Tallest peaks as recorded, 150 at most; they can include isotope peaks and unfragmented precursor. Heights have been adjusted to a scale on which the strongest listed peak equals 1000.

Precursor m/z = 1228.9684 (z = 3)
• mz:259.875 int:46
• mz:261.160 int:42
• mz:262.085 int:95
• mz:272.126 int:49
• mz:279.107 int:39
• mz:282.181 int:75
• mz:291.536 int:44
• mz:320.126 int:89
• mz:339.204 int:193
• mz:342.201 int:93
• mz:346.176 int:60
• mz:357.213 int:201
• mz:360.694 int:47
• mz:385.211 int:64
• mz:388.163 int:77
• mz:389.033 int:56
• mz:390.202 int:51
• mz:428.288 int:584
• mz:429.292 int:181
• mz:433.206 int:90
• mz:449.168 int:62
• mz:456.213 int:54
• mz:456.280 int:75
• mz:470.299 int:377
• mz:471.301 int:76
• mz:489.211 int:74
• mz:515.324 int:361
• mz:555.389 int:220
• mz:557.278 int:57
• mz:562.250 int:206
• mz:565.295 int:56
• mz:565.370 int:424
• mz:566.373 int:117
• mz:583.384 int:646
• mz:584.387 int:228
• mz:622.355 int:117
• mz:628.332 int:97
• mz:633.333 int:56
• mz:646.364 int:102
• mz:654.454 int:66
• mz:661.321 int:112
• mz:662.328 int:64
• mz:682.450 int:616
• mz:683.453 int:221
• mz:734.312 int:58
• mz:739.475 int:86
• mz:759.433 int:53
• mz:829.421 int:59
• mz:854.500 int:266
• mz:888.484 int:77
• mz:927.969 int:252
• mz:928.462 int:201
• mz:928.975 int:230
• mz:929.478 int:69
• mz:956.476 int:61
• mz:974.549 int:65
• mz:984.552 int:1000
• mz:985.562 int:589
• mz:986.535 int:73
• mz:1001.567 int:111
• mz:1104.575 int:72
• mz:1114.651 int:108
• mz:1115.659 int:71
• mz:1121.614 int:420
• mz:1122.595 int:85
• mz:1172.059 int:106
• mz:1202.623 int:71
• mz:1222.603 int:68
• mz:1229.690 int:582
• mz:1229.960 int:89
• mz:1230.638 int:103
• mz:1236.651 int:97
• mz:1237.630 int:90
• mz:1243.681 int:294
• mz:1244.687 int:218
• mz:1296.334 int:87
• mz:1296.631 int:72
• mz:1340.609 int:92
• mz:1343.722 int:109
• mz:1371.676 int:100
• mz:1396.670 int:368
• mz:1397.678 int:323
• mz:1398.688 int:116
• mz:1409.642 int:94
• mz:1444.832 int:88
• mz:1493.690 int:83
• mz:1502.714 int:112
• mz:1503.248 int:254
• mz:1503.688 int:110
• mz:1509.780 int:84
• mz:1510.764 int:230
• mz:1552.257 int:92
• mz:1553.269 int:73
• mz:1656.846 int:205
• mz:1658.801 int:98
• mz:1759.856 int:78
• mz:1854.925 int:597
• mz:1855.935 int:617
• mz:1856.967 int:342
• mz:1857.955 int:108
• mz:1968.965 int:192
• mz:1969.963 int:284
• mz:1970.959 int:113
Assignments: 261.16 int FL, 262.09 int TC[Carbamidomethyl], 272.13 int VGD, 282.18 int PLA, 320.13 int GDF, 339.20 int PQI, 342.20 b3, 346.18 int PTF, 357.21 int LDK, 385.21 int LVGD, 388.16 int C[Carbamidomethyl]IN, 390.20 int FLE, 428.29 y4, 429.29 y4 M+1, 433.21 int GDFL, 456.28 int DKLV, 470.30 b4, 471.30 b4 M+1, 489.21 int TC[Carbamidomethyl]IN, 515.32 y5, 555.39 a5, 557.28 int PQIMS, 565.37 b5-H2O, 566.37 b5-H2O M+1, 583.38 b5, 584.39 b5 M+1, 622.36 b11++, 646.36 y6, 654.45 a6, 682.45 b6, 683.45 b6 M+1, 739.48 b7, 759.43 y7, 854.50 b8, 927.97 y16++, 984.55 y9, 985.56 y9 M+1, 1001.57 b9, 1104.58 y10-NH3, 1114.65 b10, 1115.66 b10 M+1, 1121.61 y10, 1172.06 y20++, 1236.65 y11, 1243.68 b11, 1244.69 b11 M+1, 1396.67 y12, 1397.68 y12 M+1, 1398.69 y12 M+2, 1493.69 y26-NH3++, 1509.78 y13, 1656.85 y14, 1854.93 y16, 1855.94 y16 M+1, 1968.97 y17, 1969.96 y17 M+1, 1970.96 y17 M+2
Likeliest peptide: LLDKLVGDFLEVTC[Carbamidomethyl]INPTFIC[Carbamidomethyl]DHPQIMSPLAK
Posterior probability: 99%
Formula: C166H266N40O48S3
Explained intensity: 71%
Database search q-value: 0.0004
Residues whose order the peaks leave open: L1-D3, T13-I15, P17-T18, P24-Q25, P29-K32

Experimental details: Organism: Salmo salar. Digest: trypsin. Acquisition: HCD on Q Exactive.